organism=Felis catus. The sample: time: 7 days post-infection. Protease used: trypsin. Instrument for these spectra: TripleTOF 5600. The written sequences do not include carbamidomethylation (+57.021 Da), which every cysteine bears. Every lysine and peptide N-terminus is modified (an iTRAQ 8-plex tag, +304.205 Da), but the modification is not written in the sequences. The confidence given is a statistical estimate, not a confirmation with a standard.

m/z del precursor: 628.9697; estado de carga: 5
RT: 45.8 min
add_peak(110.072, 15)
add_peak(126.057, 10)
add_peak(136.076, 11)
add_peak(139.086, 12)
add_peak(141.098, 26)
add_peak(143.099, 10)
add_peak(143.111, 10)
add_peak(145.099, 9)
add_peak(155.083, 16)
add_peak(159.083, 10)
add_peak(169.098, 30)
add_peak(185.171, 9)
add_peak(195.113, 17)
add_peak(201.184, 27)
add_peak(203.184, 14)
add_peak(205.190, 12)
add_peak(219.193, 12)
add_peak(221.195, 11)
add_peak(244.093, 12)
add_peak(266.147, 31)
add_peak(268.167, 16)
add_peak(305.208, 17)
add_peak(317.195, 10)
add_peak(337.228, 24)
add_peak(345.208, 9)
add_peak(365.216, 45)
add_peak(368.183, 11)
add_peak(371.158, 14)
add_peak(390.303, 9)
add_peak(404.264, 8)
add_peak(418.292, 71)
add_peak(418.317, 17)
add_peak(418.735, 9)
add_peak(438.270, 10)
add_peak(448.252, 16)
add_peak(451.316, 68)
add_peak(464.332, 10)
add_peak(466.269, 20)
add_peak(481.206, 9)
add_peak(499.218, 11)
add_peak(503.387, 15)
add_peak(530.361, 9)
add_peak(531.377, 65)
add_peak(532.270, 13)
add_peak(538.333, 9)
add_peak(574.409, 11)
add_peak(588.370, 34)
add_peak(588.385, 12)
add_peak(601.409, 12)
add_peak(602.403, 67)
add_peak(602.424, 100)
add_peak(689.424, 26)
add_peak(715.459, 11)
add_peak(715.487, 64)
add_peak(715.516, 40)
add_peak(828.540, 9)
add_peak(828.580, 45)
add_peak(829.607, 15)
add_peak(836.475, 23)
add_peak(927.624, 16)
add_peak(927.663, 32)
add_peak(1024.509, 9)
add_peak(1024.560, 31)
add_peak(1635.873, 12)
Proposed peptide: LLAILVIPPAVTPGTDQLGMFTHK
P(correct): 0.90
Measured neutral mass: 3139.812 Da
Peak identities: 451.32 (y1) | 588.37 (y2) | 689.42 (y3) | 1024.56 (y6) | 1635.87 (y12) | 418.29 (b1) | 531.38 (b2) | 602.42 (b3) | 715.52 (b4) | 828.58 (b5) | 927.66 (b6) | 390.30 (a1) | 503.39 (a2) | 155.08 (int. PG) | 169.10 (int. PA) | 195.11 (int. PP) | 244.09 (int. DQ) | 266.15 (int. PPA) | 268.17 (int. PAV) | 365.22 (int. PPAV) | 371.16 (int. PGTD) | 466.27 (int. PPAVT) | 499.22 (int. PGTDQ) | 110.07 (imm H)